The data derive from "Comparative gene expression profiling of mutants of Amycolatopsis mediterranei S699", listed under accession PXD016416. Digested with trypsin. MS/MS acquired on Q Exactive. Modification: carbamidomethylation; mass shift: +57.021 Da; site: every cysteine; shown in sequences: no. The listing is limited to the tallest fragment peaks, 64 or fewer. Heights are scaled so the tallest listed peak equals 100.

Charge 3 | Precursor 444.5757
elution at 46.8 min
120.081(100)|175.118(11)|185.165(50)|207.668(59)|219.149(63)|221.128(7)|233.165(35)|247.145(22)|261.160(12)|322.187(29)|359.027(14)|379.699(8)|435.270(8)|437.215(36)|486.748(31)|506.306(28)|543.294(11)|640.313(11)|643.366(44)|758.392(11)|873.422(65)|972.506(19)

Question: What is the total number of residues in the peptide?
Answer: Residue count: 11.

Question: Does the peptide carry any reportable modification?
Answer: Nope.

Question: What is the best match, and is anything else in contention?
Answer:
1. VFLVDDHALFR (confidence 0.99)

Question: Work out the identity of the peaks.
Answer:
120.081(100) imm(F)|175.118(11) y1|185.165(50) ?|207.668(59) ?|219.149(63) a2|221.128(7) ?|233.165(35) internal FL-CO|247.145(22) b2|261.160(12) internal FL|322.187(29) y2|359.027(14) ?|379.699(8) y6²⁺|435.270(8) y3|437.215(36) y7²⁺|486.748(31) y8²⁺|506.306(28) y4|543.294(11) y9²⁺|640.313(11) ?|643.366(44) y5|758.392(11) y6|873.422(65) y7|972.506(19) y8

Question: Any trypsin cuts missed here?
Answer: No missed sites.

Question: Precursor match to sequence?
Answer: The m/z calculates to 444.5751, so the error is +1.4 ppm.

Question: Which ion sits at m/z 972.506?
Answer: Identity of m/z 972.506: y8 - the last 8 residues (VDDHALFR), charge 1+.